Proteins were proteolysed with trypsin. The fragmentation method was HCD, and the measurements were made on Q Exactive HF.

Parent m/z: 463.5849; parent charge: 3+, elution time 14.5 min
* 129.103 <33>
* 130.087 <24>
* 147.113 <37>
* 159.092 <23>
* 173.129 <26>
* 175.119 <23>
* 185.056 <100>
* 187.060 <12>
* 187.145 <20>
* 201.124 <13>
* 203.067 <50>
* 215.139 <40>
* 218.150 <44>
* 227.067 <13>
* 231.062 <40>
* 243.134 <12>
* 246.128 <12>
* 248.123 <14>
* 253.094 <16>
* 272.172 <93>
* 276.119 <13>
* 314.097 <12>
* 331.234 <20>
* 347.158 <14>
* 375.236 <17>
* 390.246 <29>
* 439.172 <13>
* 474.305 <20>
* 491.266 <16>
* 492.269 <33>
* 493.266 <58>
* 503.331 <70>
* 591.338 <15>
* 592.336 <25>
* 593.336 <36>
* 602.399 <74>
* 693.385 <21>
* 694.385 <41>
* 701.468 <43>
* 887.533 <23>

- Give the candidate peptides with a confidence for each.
  IEDGSGEVVLSRK
Match confidence: very high

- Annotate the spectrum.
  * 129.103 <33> y1-H2O
* 130.087 <24> y1-NH3
* 147.113 <37> y1
* 159.092 <23> unknown
* 173.129 <26> unknown
* 175.119 <23> unknown
* 185.056 <100> unknown
* 187.060 <12> unknown
* 187.145 <20> unknown
* 201.124 <13> unknown
* 203.067 <50> unknown
* 215.139 <40> a2
* 218.150 <44> unknown
* 227.067 <13> unknown
* 231.062 <40> unknown
* 243.134 <12> b2
* 246.128 <12> unknown
* 248.123 <14> unknown
* 253.094 <16> unknown
* 272.172 <93> unknown
* 276.119 <13> unknown
* 314.097 <12> unknown
* 331.234 <20> unknown
* 347.158 <14> unknown
* 375.236 <17> unknown
* 390.246 <29> y3
* 439.172 <13> unknown
* 474.305 <20> unknown
* 491.266 <16> unknown
* 492.269 <33> unknown
* 493.266 <58> unknown
* 503.331 <70> y4
* 591.338 <15> unknown
* 592.336 <25> unknown
* 593.336 <36> unknown
* 602.399 <74> y5
* 693.385 <21> unknown
* 694.385 <41> unknown
* 701.468 <43> y6
* 887.533 <23> y8

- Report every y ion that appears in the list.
  y1, y3, y4, y5, y6 and y8.

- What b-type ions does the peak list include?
  b2.

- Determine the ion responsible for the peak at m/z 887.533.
  Peak m/z 887.533 -> y8: the last 8 residues (GEVVLSRK), charge 1+.

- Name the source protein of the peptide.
  Complement C3 (C3, P01024), residues 293 to 305.